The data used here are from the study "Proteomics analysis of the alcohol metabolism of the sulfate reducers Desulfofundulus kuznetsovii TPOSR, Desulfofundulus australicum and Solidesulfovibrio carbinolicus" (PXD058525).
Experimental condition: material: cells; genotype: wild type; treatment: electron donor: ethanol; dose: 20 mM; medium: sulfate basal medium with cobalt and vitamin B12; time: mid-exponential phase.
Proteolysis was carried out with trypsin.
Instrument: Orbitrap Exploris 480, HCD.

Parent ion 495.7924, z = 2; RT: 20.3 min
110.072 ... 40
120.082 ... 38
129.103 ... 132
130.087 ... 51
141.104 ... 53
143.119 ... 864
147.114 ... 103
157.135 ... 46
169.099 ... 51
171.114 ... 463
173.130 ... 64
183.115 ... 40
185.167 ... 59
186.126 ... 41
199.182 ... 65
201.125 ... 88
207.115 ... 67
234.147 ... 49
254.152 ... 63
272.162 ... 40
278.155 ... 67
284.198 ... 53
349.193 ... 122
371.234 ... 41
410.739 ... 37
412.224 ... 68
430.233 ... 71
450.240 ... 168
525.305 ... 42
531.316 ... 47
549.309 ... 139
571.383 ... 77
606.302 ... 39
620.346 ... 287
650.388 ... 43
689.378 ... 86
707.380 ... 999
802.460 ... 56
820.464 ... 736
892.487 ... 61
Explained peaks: {"147.11": "y(1)", "278.16": "y(2)", "349.19": "y(3)", "450.24": "y(4)", "549.31": "y(5)", "620.35": "y(6)", "707.38": "y(7)", "820.46": "y(8)", "410.74": "y(8)^2+", "171.11": "b(2)", "284.20": "b(3)", "371.23": "b(4)", "129.10": "y(1)-H2O", "130.09": "y(1)-NH3", "802.46": "y(8)-H2O", "143.12": "a(2)", "173.13": "IS-CO internal", "183.12": "IS-H2O internal", "201.13": "IS internal", "254.15": "ISA-H2O internal", "272.16": "ISA internal"}
Best candidate: AVISAVTAMK - strong
Molecular formula: C43H79N11O13S; Theoretical neutral mass: 989.5580 Da; Precursor error: +12.4 ppm; Bond coverage: 8 of 9; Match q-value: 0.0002; From protein: Chemotaxis protein (C3Y92_15875, A0A4P6HT67); Position in protein: 463-472; Order not fixed by the main ion series: A1-V2